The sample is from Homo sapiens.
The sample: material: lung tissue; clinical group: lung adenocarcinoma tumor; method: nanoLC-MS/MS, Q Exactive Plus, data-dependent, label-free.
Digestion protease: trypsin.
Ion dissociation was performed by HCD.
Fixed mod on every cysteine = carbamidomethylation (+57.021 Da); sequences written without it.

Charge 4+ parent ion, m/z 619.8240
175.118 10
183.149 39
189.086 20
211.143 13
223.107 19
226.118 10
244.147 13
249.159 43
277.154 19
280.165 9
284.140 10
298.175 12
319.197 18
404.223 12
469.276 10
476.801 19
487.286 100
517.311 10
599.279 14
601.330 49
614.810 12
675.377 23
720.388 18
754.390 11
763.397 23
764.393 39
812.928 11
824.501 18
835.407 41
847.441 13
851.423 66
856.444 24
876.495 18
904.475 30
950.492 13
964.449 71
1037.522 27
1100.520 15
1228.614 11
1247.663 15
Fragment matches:
319.197: y3 +TAK
487.286: y5 +PA
244.147: y5^2
601.330: y6 +N
764.393: y7 +Y
851.423: y8 +S
950.492: y9 +V
1037.522: y10 +S
1247.663: y12 +PI
189.086: b2 +TS
1100.520: b10
1228.614: b11 +K
614.810: b11^2
763.397: b14^2 +PIS
812.928: b15^2 +V
856.444: b16^2 +S
469.276: y5-H2O
754.390: b14-H2O^2
847.441: b16-H2O^2
183.149: PI-CO internal
211.143: PI internal
280.165: PIS-H2O internal
298.175: PIS internal
Match: TSETKHDTSLKPISVSYNPATAK picked at isotope +1, probability 0.90
Calculated mass: 2474.2653 Da; Matched intensity: 60%; Backbone bonds with an ion: 10 of 22; Protein match: Carbonic anhydrase 1 (CA1, P00915); Residues: 36-58; Species: Homo sapiens